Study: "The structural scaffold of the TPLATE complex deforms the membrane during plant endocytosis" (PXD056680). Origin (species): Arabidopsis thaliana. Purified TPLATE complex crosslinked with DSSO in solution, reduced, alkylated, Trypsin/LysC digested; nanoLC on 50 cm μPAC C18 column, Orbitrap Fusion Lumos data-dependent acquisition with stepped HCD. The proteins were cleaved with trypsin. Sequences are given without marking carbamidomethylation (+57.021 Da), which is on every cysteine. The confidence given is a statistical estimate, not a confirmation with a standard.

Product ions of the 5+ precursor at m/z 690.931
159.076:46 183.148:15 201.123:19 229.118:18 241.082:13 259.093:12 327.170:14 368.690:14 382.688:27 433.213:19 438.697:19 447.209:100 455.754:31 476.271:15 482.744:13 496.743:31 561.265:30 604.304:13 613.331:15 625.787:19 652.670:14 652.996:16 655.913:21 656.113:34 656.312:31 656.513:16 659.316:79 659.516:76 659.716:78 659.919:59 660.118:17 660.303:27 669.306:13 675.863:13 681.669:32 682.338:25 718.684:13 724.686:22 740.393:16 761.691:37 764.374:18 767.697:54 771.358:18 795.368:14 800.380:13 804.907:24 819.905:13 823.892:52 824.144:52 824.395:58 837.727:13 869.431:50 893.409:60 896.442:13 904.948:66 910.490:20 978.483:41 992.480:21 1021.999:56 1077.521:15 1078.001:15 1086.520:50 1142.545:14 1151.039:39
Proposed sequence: SAPLSHNSQEVEESFAEEEFRHPTVHSIEK
Reliability: 0.90
Theoretical neutral mass: 3449.6124 Da | Bond coverage: 13 of 29 | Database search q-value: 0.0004 | Observed mass: 3449.619 Da
Fragment ions: 159.076 b2, 455.754 y8 2+, 476.271 y4, 613.331 y5, 659.316 y28 5+, 659.516 y28 5+ isotope, 659.716 y28 5+ 2nd isotope, 659.919 y28 5+ 3rd isotope, 675.863 y11 2+, 681.669 y17 3+, 724.686 y18 3+, 740.393 y12 2+, 767.697 y19 3+, 804.907 y13 2+, 869.431 y14 2+, 896.442 y15-NH3 2+, 904.948 y15 2+, 910.490 y8, 978.483 y16 2+, 1021.999 y17 2+, 1077.521 y18-H2O 2+, 1078.001 y18-NH3 2+, 1086.520 y18 2+, 1151.039 y19 2+